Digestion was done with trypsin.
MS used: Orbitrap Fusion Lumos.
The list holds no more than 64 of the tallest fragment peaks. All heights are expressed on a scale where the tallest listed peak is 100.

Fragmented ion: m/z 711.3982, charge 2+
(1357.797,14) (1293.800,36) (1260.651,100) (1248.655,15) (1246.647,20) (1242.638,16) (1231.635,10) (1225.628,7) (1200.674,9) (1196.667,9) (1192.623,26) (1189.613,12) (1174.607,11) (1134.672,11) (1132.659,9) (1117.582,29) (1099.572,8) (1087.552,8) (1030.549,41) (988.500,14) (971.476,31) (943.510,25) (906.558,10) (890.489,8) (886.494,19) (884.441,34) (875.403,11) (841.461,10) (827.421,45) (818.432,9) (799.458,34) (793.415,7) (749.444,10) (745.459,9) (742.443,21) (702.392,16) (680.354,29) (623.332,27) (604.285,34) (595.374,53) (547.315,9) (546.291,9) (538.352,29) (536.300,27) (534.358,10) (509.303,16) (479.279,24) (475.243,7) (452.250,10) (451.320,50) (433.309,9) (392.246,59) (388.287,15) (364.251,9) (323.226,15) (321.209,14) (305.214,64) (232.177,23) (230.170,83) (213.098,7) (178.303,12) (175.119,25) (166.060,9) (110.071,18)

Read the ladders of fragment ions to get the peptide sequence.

Precursor: m/z 711.3982; charge: 2+; neutral mass: 1420.782 Da.

The y series goes from the C-terminus, and its starting value is water plus a proton (19.018):
y1 451.320: +432.302 = K(+304.21)
y2 538.352: +87.032 = S
y3 595.374: +57.022 = G
y4 742.443: +147.069 = F
y5 799.458: +57.015 = G
y6 886.494: +87.036 = S
y7 943.510: +57.016 = G
y8 1030.549: +87.039 = S
From the end of the y ladder to the whole peptide (MH+): 391.24 = S with the terminal +304.21

For the b series, read from the N-terminus and start from a proton (1.007):
b1 392.246: +391.239 = S with the terminal +304.21
b2 479.279: +87.033 = S
b3 536.300: +57.021 = G
b4 623.332: +87.032 = S
b5 680.354: +57.022 = G
b6 827.421: +147.067 = F
b7 884.441: +57.020 = G
b8 971.476: +87.035 = S
Remaining mass between the last b ion and MH+ - H2O: 432.30 = K(+304.21)

For the matched peptide, (tmtpro)-SSGSGFGSK(tmtpro), the calculated mass is 1420.781 Da.

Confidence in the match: 99%
Identified fragments: 305.214 is whole tag; 364.251 is a1; 392.246 is b1; 433.309 is y1-H2O; 451.320 is y1; 479.279 is b2; 536.300 is b3; 538.352 is y2; 595.374 is y3; 623.332 is b4; 680.354 is b5; 702.392 is precursor-H2O++; 742.443 is y4; 799.458 is y5; 827.421 is b6; 884.441 is b7; 886.494 is y6; 943.510 is y7; 971.476 is b8; 1030.549 is y8